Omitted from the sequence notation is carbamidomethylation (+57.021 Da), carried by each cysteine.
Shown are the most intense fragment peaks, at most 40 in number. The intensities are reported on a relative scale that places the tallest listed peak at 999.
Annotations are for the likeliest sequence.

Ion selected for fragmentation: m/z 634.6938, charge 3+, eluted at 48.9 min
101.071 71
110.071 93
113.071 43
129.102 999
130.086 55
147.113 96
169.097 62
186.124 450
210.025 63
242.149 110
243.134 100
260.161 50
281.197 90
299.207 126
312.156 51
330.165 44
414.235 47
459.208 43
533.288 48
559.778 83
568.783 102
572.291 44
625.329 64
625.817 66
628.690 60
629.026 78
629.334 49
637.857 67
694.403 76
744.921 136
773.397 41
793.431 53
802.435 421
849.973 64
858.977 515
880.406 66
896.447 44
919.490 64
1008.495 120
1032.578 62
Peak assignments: {"y1": 147.113, "y8": 919.490, "y9": 1032.578, "y11++": 637.857, "y12++": 694.403, "y13++": 744.921, "y14++": 802.435, "y15++": 858.977, "b2": 186.124, "b3": 299.207, "b4": 414.235, "y1-H2O": 129.102, "y1-NH3": 130.086, "y14-H2O++": 793.431, "y15-H2O++": 849.973, "b2-NH3": 169.097, "b3-H2O": 281.197, "prec-H2O+++": 628.690, "internal IE": 243.134, "internal IDT-H2O": 312.156, "internal IDT": 330.165, "internal DTIE": 459.208, "immonium Q": 101.071, "prec-H2O+++ iso1": 629.026}
Possible identities:
#1 GKIDTIEIITDRQSGKK - 99%
Modified residues: none | Matched intensity: 78% | Cleavages seen: 8 of 16 | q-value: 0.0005

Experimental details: The sample was taken from Homo sapiens. Recorded for this sample: material: prefrontal cortex, sarkosyl-insoluble filament extract; clinical group: FTLD-TDP type C; extract: sarkosyl-insoluble, chymotrypsin digest; fraction: 3. The digest was prepared with chymotrypsin. The instrument was Q Exactive Plus, and the fragmentation method was HCD.